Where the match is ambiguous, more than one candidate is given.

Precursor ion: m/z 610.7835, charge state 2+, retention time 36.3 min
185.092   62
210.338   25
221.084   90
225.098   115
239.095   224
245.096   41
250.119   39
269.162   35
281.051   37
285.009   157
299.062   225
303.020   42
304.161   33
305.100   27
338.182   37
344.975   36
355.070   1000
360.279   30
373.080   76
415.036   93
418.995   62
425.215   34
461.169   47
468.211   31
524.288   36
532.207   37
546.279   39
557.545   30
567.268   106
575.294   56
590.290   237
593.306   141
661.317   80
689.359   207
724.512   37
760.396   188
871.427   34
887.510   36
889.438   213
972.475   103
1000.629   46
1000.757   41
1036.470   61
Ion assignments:
  304.161 y2
  590.290 y5
  689.359 y6
  760.396 y7
  889.438 y8
  1036.470 y9
  567.268 y10^2
  185.092 b2
  461.169 b4
  532.207 b5
  871.427 y8-18
  972.475 y9-64
  468.211 b5-64
Peptide candidates: {"SPM(ox)EAVSAQER": 0.99}
Calculated monoisotopic mass: 1219.5503 Da; Backbone bonds with an ion: 7 of 10; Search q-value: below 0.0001; Protein match: Uncharacterized protein (CT0222, Q8KFU9); Observed mass: 1219.552 Da; Residues whose order the peaks leave open: S7-Q9, E10-R11

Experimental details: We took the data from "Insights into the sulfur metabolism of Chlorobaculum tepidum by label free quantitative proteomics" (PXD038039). Material from Chlorobaculum tepidum TLS was analysed. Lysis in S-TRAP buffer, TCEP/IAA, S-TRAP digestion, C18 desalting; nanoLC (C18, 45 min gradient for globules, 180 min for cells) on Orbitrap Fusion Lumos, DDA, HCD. Digestion enzyme: trypsin. How were the ions fragmented? By HCD.